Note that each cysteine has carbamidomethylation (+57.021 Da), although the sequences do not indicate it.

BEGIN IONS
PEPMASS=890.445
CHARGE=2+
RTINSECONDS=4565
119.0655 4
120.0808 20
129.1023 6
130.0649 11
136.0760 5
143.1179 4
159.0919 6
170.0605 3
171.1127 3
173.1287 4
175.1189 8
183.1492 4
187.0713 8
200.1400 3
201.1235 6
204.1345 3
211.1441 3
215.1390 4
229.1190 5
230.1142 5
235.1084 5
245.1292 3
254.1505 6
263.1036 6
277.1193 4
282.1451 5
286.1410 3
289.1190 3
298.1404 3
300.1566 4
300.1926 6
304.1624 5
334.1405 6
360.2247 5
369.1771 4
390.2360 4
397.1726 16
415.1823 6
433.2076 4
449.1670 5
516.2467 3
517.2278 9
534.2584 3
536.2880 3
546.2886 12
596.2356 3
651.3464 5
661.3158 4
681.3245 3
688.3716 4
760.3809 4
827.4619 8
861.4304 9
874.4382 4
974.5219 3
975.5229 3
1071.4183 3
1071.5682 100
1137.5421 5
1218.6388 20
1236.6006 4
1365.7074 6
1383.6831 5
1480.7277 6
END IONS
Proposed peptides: {"EGIDFFPLTVDLEER": "99%"}
Chemical formula: C81H122N18O27
Share of listed intensity explained: 66%
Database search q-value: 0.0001
Source protein: Polyribonucleotide nucleotidyltransferase (pnp, A0A857DHG3)
Residues: 53-67
Fragment assignments:
- 120.0808: immonium F
- 143.1179: internal-GI-CO
- 171.1127: internal-GI
- 173.1287: internal-TV-CO
- 175.1189: y1
- 183.1492: internal-PL-CO
- 187.0713: b2
- 201.1235: internal-TV
- 211.1441: internal-PL
- 215.1390: internal-LT
- 229.1190: internal-ID
- 235.1084: internal-DF-CO
- 245.1292: internal-FP
- 263.1036: internal-DF
- 282.1451: b3-H2O
- 286.1410: internal-GID
- 300.1566: b3
- 304.1624: y2
- 397.1726: b4-H2O
- 415.1823: b4
- 433.2076: y3
- 536.2880: y9++
- 546.2886: y4
- 661.3158: y5
- 760.3809: y6
- 861.4304: y7
- 974.5219: y8
- 975.5229: y8 M+1
- 1071.5682: y9
- 1218.6388: y10
- 1365.7074: y11
- 1480.7277: y12

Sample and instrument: The sample analysed here came from Dehalobacter restrictus. The protease here was trypsin. MS2 spectra: HCD, acquired on Orbitrap Exploris 480.